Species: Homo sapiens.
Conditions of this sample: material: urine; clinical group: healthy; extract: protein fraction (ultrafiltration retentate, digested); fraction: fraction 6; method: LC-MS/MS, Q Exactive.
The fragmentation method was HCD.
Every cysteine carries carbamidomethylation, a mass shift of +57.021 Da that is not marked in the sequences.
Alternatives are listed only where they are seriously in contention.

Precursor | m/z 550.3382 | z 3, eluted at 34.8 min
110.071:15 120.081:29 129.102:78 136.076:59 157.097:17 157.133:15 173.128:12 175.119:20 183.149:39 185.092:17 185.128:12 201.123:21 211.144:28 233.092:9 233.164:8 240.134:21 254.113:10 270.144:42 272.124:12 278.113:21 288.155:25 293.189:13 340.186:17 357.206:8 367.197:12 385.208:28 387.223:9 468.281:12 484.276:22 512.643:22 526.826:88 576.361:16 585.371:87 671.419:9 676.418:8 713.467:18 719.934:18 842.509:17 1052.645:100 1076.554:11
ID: LPSSLVPLEKPVTLR
Conf.: confident
Formula: C76H133N19O21
Calculated monoisotopic mass: 1647.9923 Da
Intensity explained: 71%
Protein match: Platelet glycoprotein VI (GP6, Q9HCN6)
Protein positions: 33-47
Taxon: Homo sapiens
Measured neutral mass: 1647.993 Da
Annotated peaks:
110.071 15 ?
120.081 29 ?
129.102 78 ?
136.076 59 ?
157.097 17 int. PS-CO
157.133 15 ?
173.128 12 int. SL-CO
175.119 20 y1
183.149 39 a2
185.092 17 int. PS
185.128 12 ?
201.123 21 int. SL
211.144 28 b2
233.092 9 ?
233.164 8 ?
240.134 21 ?
254.113 10 int. PSS-H2O
270.144 42 int. SSL-H2O
272.124 12 int. PSS
278.113 21 ?
288.155 25 int. SSL
293.189 13 y5++
340.186 17 int. PLE
357.206 8 ?
367.197 12 b4-H2O
385.208 28 b4
387.223 9 int. SSLV
468.281 12 int. PLEK
484.276 22 int. PSSLV
512.643 22 y14+++
526.826 88 y9++
576.361 16 y10++
585.371 87 y5
671.419 9 ?
676.418 8 y12++
713.467 18 y6
719.934 18 y13++
842.509 17 y7
1052.645 100 y9
1076.554 11 ?